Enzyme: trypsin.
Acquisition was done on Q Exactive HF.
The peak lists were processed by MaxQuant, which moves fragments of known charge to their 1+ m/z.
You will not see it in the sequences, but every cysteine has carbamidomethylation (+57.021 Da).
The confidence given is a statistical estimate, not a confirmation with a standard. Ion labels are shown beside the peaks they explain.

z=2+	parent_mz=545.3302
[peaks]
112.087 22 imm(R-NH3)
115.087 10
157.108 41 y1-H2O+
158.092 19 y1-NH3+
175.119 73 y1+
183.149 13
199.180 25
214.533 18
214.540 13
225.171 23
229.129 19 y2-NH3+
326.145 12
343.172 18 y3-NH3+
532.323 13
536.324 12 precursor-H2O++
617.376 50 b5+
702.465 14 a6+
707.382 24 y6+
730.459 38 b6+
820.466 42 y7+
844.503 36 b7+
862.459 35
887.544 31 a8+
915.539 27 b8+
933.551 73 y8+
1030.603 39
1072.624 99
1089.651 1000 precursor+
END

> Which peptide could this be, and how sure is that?
RLLSFINAR (prob. 99%)

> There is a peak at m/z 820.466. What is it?
The ion y7+ gives the peak at m/z 820.466; it corresponds to the last 7 residues (LSFINAR), charge 1+.

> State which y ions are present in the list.
y1, y6, y7 and y8.